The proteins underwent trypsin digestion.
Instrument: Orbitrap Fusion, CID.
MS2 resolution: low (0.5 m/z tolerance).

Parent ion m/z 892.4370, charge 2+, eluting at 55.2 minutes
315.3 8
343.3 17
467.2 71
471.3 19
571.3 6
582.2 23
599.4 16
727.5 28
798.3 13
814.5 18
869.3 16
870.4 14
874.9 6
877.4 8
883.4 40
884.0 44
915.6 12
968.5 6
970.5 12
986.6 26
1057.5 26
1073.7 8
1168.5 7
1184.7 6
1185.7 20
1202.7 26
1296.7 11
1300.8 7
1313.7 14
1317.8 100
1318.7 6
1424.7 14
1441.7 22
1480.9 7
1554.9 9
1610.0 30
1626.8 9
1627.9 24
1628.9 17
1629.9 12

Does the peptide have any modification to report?
Yes. To be listed: a TMT 6/10/11-plex tag on the N-terminus.

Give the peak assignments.
a1 at 315.3; b1 at 343.3; y3 at 467.2; b2 at 471.3; a3 at 571.3; y4 at 582.2; b3 at 599.4; b4 at 727.5; y6 at 798.3; b5 at 814.5; y7 at 869.3; precursor-18^2 at 883.4; b6 at 915.6; b7-18 at 968.5; y8 at 970.5; b7 at 986.6; y9 at 1057.5; b8 at 1073.7; y10-17 at 1168.5; b9-18 at 1184.7; b9-17 or y10 at 1185.7; b9 at 1202.7; y11-17 at 1296.7; b10-17 at 1300.8; y11 at 1313.7; b10 at 1317.8; b10 13C at 1318.7; y12-17 at 1424.7; y12 at 1441.7; b11 at 1480.9

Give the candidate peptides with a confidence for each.
(+229.16)-LQQQSTASEDYER
ID confidence: 99%
Close rivals: n/a